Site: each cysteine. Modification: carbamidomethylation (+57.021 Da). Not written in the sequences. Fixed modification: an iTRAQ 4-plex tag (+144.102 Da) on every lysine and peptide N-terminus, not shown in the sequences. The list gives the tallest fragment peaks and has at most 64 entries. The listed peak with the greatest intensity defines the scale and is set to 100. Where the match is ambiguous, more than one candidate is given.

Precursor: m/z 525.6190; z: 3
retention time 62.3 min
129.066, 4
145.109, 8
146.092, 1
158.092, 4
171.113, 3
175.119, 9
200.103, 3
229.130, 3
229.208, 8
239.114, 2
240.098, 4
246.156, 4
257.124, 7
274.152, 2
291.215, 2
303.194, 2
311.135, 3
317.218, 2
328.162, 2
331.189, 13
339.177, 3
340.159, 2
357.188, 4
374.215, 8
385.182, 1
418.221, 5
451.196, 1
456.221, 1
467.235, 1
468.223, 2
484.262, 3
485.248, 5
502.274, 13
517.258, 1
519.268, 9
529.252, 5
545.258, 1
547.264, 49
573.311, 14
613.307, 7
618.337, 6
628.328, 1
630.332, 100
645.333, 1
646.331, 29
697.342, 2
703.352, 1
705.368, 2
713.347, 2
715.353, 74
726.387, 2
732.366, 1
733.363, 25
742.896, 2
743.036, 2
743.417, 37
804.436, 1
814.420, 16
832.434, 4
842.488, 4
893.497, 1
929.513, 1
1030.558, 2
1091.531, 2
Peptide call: WSEVSVLGAQQAR
Match confidence: almost certain
Formula: C66[13C]3H111N20[15N]O21
Intensity explained: 90%
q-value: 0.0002
Source protein: Peptidyl-prolyl cis-trans isomerase (ppiD, A0A1D3H8T1)
Protein's organism: Neisseria gonorrhoeae
Observed mass: 1573.835 Da
What each peak is: 175.119 y1; 246.156 y2; 374.215 y3; 502.274 y4; 573.311 y5; 630.332 y6; 743.417 y7; 842.488 y8; 929.513 y9; 331.189 b1; 418.221 b2; 547.264 b3; 646.331 b4; 733.363 b5; 832.434 b6; 158.092 y1-NH3; 229.130 y2-NH3; 357.188 y3-NH3; 484.262 y4-H2O; 485.248 y4-NH3; 613.307 y6-NH3; 726.387 y7-NH3; 529.252 b3-H2O; 628.328 b4-H2O; 715.353 b5-H2O; 814.420 b6-H2O; 303.194 a1; 519.268 a3; 618.337 a4; 705.368 a5; 804.436 a6; 129.066 int(GA); 171.113 int(LG); 200.103 int(AQ); 257.124 int(QQ); 328.162 int(AQQ); 385.182 int(GAQQ); 145.109 intact tag

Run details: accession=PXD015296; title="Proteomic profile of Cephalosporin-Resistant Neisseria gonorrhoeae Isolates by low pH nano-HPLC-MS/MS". This one is from Neisseria gonorrhoeae. Conditions of this sample: material: cells; medium: GC agar; time: 20 h growth; extract: whole-cell lysate, tryptic peptides; itraq channels: reference strain ATCC 49226 (114) and three cephalosporin-resistant clinical isolates (115, 116, 117). The digesting enzyme was trypsin. Data acquired on Q Exactive.